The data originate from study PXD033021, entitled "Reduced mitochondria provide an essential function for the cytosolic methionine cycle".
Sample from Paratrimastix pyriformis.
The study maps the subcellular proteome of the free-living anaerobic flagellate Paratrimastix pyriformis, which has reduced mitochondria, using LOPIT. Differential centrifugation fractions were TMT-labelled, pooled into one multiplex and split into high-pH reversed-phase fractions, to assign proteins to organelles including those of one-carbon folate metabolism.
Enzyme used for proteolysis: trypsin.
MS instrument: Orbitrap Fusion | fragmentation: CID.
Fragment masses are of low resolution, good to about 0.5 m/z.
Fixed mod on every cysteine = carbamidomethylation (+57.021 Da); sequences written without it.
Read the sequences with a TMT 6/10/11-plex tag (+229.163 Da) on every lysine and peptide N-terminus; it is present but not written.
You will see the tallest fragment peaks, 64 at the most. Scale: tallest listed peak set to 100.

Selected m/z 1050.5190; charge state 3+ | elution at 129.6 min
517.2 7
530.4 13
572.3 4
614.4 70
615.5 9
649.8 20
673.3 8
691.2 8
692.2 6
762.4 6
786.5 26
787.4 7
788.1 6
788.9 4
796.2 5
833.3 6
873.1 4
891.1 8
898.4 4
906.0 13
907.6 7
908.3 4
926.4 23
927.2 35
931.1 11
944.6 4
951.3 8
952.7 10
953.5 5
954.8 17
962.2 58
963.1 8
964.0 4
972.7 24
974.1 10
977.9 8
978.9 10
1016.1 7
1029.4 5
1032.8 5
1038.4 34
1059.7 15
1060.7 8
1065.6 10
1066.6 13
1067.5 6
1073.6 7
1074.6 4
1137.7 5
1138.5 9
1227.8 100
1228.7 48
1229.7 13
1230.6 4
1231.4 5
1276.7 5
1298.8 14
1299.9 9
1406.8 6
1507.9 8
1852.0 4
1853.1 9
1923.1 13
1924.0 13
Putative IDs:
1. DNLTLWTSDMTTDGAAPAPQ[Deamidated]AAGEEK (high, 90%)
Chemical formula: C129[13C]8H215N31[15N]2O49S
Theoretical neutral mass: 3148.5276 Da
Bond coverage: 11 of 25
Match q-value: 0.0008
Species: Paratrimastix pyriformis
Residues whose order the peaks leave open: D1-L3, T4-L5, S8-M10, T12-G14, P17-A18, P19-A22, G23-K26
Peak identities: 530.4 -> y8(2+); 572.3 -> b3; 614.4 -> y10(2+); 649.8 -> y11(2+); 673.3 -> b4 or y4-H2O; 691.2 -> y4; 786.5 -> b5; 787.4 -> b5 isotope; 891.1 -> b14(2+); 926.4 -> b15(2+); 954.8 -> b6-H2O; 962.2 -> b16(2+); 972.7 -> b6; 1059.7 -> y8; 1060.7 -> y8 isotope; 1073.6 -> b7; 1074.6 -> b7 isotope; 1227.8 -> y10; 1228.7 -> y10 isotope; 1298.8 -> y11; 1299.9 -> y11 isotope; 1406.8 -> b10; 1507.9 -> b11; 1852.0 -> b15; 1923.1 -> b16; 1924.0 -> b16 isotope